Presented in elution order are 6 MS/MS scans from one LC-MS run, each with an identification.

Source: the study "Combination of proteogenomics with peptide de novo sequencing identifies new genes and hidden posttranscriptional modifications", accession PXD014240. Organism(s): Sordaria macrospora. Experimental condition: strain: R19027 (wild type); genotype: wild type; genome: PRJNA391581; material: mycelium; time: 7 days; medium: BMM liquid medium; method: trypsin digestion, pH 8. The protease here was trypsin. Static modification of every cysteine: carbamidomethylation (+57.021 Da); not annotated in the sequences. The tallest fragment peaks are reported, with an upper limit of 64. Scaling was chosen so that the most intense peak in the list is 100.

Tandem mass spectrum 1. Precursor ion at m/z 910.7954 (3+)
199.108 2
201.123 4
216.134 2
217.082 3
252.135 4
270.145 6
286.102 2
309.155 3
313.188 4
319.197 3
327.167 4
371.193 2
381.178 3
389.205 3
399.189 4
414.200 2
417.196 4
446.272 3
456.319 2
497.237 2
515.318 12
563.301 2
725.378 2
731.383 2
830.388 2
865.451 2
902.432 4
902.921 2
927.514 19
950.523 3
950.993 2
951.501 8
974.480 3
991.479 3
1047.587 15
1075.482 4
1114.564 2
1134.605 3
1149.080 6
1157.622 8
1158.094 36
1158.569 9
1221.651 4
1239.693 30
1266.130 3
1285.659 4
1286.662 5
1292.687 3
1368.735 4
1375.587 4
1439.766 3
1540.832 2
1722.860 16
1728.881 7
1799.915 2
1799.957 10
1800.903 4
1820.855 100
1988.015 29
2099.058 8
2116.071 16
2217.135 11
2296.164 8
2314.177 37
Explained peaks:
mz,ion
319.197,y3 +TAK
515.318,y5 +PV
927.514,y9
1239.693,y12 +PSK
1368.735,y13 +E
1439.766,y14 +A
1540.832,y15 +T
1728.881,y17 +ST
950.993,y19^2+ +TA
1988.015,y20 +S
2116.071,y21 +Q
2217.135,y22 +T
2314.177,y23 +P
201.123,b2 +LS
417.196,b4 +SE
830.388,b8
902.432,b18^2+
2099.058,y21-NH3
2296.164,y23-H2O
1149.080,y23-NH3^2+
270.145,b3-H2O
399.189,b4-H2O
991.479,b20-H2O^2+
389.205,a4
199.108,int(PT)
216.134,int(SK)
217.082,int(SE)
309.155,int(PTQ-H2O)
313.188,int(PSK)
327.167,int(PTQ)
414.200,int(PTQS)
Putative IDs:
1. LSSEPTQSTASTTAEPSKPVSEPVTAK (0.99)
Apparently also in the isolation window: GGQGTQASSPPPNDAPVIK (2+, m/z 910.96): y4 456.319, y9 950.523, y10 1047.587, y12 1221.651, y13 1292.687

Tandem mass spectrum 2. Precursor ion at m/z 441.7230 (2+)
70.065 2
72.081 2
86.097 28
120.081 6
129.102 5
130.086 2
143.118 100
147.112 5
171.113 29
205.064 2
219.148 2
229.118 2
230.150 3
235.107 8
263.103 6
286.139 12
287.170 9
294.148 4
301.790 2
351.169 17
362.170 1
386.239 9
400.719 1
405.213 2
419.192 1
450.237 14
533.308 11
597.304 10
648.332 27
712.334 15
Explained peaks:
mz,ion
147.112,y1 +K
294.148,y2 +M(ox)
351.169,y3 +G
450.237,y4 +V
597.304,y5 +F
712.334,y6 +D
171.113,b2 +GL
286.139,b3 +D
129.102,y1-H2O
130.086,y1-NH3
230.150,y2-CH4SO
287.170,y3-CH4SO
386.239,y4-CH4SO
533.308,y5-CH4SO
648.332,y6-CH4SO
143.118,a2
205.064,int(GM(ox))
229.118,int(LD)
235.107,int(DF-CO)
263.103,int(DF)
362.170,int(DFV)
419.192,int(DFVG)
72.081,immonium V
86.097,immonium L/I
120.081,immonium F
Putative IDs:
1. GLDFVGM(ox)K (0.99)

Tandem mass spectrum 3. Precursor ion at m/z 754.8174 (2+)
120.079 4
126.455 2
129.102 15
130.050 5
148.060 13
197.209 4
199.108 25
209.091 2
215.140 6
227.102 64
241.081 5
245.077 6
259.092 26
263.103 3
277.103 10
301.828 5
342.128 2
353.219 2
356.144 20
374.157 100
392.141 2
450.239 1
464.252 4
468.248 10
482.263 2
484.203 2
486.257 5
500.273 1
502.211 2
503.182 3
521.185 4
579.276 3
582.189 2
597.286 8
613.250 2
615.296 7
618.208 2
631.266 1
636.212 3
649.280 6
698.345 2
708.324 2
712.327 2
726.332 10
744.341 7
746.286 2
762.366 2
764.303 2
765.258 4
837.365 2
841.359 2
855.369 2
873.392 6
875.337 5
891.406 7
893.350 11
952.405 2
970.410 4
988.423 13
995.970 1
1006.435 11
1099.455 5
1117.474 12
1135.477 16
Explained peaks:
mz,ion
148.060,y1 +E
277.103,y2 +E
374.157,y3 +P
486.257,b4
615.296,b5 +E
744.341,b6 +E
891.406,b7 +F
1006.435,b8 +D
1135.477,b9 +E
130.050,y1-H2O
259.092,y2-H2O
356.144,y3-H2O
353.219,b3-H2O
468.248,b4-H2O
597.286,b5-H2O
726.332,b6-H2O
873.392,b7-H2O
988.423,b8-H2O
1117.474,b9-H2O
215.140,a2
199.108,int(EP-CO)
209.091,int(EP-H2O)
227.102,int(EP)
245.077,int(DE)
263.103,int(FD)
342.128,int(DEP)
502.211,int(KDEE)
521.185,int(DEEF)
120.079,immonium F
Putative IDs:
1. ELKDEEFDEPEE (0.99)

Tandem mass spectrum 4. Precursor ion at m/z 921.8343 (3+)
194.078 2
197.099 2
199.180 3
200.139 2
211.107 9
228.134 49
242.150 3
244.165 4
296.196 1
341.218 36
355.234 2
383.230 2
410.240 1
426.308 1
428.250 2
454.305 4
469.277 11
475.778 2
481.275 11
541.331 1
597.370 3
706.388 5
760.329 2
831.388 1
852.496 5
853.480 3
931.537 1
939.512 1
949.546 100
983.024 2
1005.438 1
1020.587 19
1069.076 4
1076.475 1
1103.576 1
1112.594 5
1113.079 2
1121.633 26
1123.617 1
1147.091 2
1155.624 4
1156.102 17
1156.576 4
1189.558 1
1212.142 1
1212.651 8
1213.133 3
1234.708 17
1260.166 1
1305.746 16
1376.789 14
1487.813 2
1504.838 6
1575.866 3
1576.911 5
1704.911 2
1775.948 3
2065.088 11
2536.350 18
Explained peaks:
mz,ion
244.165,y2 +PK
469.277,y4 +PQ
597.370,y5 +K
852.496,y8 +PSA
949.546,y9 +P
1020.587,y10 +A
1121.633,y11 +T
1234.708,y12 +L
1305.746,y13 +A
1376.789,y14 +A
1504.838,y15 +Q
1575.866,y16 +A
1704.911,y17 +E
1775.948,y18 +A
2065.088,y21 +TST
1212.142,y25^2+
2536.350,y26 +L
228.134,b2 +VQ
341.218,b3 +L
454.305,b4 +L
541.331,b5 +S
931.537,y9-H2O
1487.813,y15-NH3
1103.576,y23-NH3^2+
1147.091,y24-NH3^2+
1260.166,y26-NH3^2+
211.107,b2-NH3
200.139,a2
426.308,a4
242.150,int(QL)
355.234,int(QLL)
383.230,int(LTAP)
481.275,int(PPSAK)
Putative IDs:
1. VQLLSSATSTAEAQAALTAPPSAKPQPK (0.99)

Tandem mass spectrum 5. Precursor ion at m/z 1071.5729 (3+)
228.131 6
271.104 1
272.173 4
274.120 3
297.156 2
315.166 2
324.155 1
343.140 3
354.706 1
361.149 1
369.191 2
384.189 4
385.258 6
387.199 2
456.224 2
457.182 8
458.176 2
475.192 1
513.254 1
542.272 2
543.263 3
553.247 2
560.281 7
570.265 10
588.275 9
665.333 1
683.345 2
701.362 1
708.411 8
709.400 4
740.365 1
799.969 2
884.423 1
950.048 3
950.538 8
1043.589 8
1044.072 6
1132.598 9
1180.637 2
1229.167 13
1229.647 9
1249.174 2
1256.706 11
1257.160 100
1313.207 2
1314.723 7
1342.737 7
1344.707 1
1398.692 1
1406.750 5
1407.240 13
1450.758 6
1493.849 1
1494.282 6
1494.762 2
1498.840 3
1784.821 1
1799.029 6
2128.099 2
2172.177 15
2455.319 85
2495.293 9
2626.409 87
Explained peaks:
mz,ion
272.173,y2 +PR
385.258,y3 +I
708.411,y6 +PPE
354.706,y6^2+
1132.598,y11
1342.737,y13 +PI
1498.840,y14 +R
950.048,y18^2+
2172.177,y20 +SW
2455.319,y22 +PW
1313.207,y24^2+ +IG
228.131,b2 +IN
315.166,b3 +S
588.275,b5 +SW
701.362,b6 +I
2495.293,y23-NH3
297.156,b3-H2O
384.189,b4-H2O
570.265,b5-H2O
683.345,b6-H2O
740.365,b7-H2O
560.281,a5
324.155,int(PPE)
343.140,int(SSW-H2O)
361.149,int(SSW)
369.191,int(SWI-H2O)
387.199,int(SWI)
475.192,int(NSSW)
Putative IDs:
1. INSSWIGPWSWTSIVRPIPNGGVPPEIPR (0.90)

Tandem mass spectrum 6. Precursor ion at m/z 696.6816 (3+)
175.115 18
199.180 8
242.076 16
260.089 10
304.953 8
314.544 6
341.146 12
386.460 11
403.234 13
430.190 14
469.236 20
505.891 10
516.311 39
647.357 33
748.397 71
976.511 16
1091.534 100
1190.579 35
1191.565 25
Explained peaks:
mz,ion
403.234,y3 +LDR
516.311,y4 +L
647.357,y5 +M
748.397,y6 +T
976.511,y8 +DL
1091.534,y9 +D
260.089,b3 +DGS
430.190,b5 +VA
242.076,b3-H2O
341.146,b4-H2O
469.236,int(PTGNV)
Putative IDs:
1. DGSVAPTGNVVDDLTMLLDR (0.90)